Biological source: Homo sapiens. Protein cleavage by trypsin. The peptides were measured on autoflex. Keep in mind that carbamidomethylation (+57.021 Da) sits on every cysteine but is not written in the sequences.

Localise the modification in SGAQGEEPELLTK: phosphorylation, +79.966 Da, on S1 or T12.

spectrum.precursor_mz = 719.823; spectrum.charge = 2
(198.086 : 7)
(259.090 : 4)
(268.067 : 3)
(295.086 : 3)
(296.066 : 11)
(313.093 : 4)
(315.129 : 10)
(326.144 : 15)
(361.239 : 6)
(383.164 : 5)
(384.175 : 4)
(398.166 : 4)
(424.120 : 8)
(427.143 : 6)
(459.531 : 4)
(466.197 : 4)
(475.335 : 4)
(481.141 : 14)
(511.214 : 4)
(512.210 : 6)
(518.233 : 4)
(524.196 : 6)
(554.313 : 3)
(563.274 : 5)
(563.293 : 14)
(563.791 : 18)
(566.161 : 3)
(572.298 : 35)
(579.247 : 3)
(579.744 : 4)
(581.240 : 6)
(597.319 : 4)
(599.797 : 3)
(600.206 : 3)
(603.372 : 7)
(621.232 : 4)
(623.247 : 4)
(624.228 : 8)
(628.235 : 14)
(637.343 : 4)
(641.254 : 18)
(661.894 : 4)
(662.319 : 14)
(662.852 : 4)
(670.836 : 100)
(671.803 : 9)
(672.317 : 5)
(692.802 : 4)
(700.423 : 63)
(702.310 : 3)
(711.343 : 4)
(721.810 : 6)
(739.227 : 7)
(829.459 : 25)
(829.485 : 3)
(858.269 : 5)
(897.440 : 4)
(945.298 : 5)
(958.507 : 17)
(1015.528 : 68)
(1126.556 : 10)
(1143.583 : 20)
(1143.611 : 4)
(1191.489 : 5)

The site that agrees with y10^2 at 572.298, y6 at 700.423 and y9 at 1015.528 is S1 and not T12. The modification is placed on S1, which gives S[+79.9663]GAQGEEPELLTK.

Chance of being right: 99%
Identified fragments: {"198.09": "b3-H3PO4", "259.09": "int EE", "268.07": "a3", "296.07": "b3", "315.13": "int QGE", "326.14": "b4-H3PO4", "361.24": "y3", "383.16": "b5-H3PO4", "424.12": "b4", "481.14": "b5", "512.21": "b6-H3PO4", "554.31": "int PELLT", "563.29": "y10-H2O^2", "563.79": "y10-NH3^2", "572.30": "y10^2", "603.37": "y5", "641.25": "b7-H3PO4", "670.84": "p-H3PO4^2", "700.42": "y6", "739.23": "b7", "829.46": "y7", "958.51": "y8", "1015.53": "y9", "1126.56": "y10-NH3", "1143.58": "y10", "1191.49": "b11"}